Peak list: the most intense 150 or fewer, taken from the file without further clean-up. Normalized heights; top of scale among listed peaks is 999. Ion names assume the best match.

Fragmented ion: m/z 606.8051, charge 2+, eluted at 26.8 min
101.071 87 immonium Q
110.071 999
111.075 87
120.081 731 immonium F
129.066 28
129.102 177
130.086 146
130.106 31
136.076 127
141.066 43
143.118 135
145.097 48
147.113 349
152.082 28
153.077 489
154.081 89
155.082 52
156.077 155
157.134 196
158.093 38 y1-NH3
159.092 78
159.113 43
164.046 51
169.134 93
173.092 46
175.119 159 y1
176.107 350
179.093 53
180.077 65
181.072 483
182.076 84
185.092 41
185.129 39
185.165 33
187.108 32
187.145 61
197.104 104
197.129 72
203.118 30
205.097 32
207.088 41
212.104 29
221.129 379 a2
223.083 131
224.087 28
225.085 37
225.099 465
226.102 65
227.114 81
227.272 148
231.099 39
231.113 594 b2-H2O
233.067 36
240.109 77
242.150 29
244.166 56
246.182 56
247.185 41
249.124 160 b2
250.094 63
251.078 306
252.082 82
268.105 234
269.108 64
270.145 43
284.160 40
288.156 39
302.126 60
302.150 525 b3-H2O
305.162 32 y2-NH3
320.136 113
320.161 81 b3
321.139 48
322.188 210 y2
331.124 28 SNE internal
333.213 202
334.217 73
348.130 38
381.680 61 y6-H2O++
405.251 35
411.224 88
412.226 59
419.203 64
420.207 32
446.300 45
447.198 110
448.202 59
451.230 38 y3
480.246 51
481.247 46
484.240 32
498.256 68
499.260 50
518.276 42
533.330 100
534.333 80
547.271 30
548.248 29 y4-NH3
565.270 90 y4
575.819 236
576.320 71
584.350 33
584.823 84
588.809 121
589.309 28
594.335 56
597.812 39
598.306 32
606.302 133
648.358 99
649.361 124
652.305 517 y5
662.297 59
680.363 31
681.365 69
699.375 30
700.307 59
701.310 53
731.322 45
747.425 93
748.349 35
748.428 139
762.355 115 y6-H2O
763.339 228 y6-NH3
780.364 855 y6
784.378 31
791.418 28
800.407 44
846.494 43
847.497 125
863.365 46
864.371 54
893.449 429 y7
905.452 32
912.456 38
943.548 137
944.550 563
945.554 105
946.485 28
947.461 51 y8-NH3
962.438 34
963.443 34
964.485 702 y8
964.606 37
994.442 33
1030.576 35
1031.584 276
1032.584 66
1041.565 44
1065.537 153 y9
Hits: {"FTAIQSNEFR": "almost certain, 99%"}
Precursor mass error: +1.8 ppm
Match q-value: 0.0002
Observed mass: 1211.596 Da
Specificity: one end was not made by the enzyme
Residues the ladder does not order: none

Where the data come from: Proteins were cut into peptides with trypsin. The method of fragmentation was HCD.